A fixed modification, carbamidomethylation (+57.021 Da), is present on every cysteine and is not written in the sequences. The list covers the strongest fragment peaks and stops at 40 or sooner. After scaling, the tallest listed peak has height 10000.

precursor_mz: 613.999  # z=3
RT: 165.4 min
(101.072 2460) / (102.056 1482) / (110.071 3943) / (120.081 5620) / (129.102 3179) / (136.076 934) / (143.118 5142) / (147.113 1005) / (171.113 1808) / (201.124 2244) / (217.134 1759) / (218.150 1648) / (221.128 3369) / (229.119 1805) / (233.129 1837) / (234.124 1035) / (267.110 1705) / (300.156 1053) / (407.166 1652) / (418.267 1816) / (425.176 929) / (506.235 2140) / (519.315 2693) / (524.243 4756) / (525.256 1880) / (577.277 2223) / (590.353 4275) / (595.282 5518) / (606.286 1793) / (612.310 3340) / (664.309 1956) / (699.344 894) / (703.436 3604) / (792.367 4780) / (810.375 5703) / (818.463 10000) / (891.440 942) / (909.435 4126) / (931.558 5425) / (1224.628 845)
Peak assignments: nothing assigned
Best match: no peptide assigned
Observed mass: 1838.975 Da

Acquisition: Enzymatic digestion was performed using trypsin. Data were collected on Q Exactive.